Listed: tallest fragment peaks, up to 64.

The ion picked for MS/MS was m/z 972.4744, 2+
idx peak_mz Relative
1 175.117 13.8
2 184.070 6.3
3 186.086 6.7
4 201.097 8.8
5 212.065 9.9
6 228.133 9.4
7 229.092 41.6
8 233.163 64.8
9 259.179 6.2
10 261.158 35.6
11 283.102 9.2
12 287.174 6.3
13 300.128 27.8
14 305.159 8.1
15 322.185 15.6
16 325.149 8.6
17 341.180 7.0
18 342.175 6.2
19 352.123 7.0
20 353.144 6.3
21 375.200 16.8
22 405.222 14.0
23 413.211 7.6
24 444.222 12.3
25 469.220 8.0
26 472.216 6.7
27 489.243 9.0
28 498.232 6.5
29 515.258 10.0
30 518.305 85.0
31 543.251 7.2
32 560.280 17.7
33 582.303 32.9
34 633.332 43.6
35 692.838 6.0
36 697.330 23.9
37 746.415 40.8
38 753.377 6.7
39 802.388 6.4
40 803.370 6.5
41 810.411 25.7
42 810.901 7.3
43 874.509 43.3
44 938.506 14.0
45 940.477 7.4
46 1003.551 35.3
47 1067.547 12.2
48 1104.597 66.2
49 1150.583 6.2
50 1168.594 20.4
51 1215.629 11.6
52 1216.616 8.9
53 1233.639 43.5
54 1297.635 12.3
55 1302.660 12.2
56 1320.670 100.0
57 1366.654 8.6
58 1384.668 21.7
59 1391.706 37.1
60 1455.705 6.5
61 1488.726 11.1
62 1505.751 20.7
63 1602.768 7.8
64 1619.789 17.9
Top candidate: FLNNASETEKIDLM(ox)FR
P(correct): 99%
Competing matches: nothing close
Modified residues: oxidation on M14
Formula: C85H134N22O28S
Mass error: -6.0 ppm
Explained intensity: 81%
Cleavages seen: 14 of 15
From protein: Phosphoenolpyruvate carboxylase (Fjoh_2806, A5FG47)
Matched peaks: {"y11-CH4SO": 1320.67, "y4-CH4SO": 518.31, "y9-CH4SO": 1104.60, "a2": 233.16, "y5-CH4SO": 633.33, "y10-CH4SO": 1233.64, "y7-CH4SO": 874.51, "y6-CH4SO": 746.42, "y12-CH4SO": 1391.71, "b2": 261.16, "y8-CH4SO": 1003.55, "y4": 582.30, "int(NNA)": 300.13, "y6": 810.41, "y5": 697.33, "y11": 1384.67, "y13-CH4SO": 1505.75, "y9": 1168.59, "y14-CH4SO": 1619.79, "b5": 560.28, "b3": 375.20, "y2": 322.19, "y7": 938.51, "y3-CH4SO": 405.22, "y1": 175.12, "y10": 1297.64, "y8": 1067.55, "b4": 489.24, "y11-H2O": 1366.65, "y2-NH3": 305.16, "y3": 469.22, "int(LNNA)": 413.21, "parent-CH4SO++": 940.48, "b5-NH3": 543.25, "b4-NH3": 472.22, "b14-NH3++": 803.37, "y12": 1455.71, "y9-H2O": 1150.58, "int(LNN)": 342.18, "y11++": 692.84}

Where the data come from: Organism(s): Flavobacterium johnsoniae UW101. Sample details: strain: UW101; material: soluble fraction; extract: SDS-PAGE gel bands, trypsin digest. The digestion used trypsin. Instrument used: Orbitrap Fusion Lumos.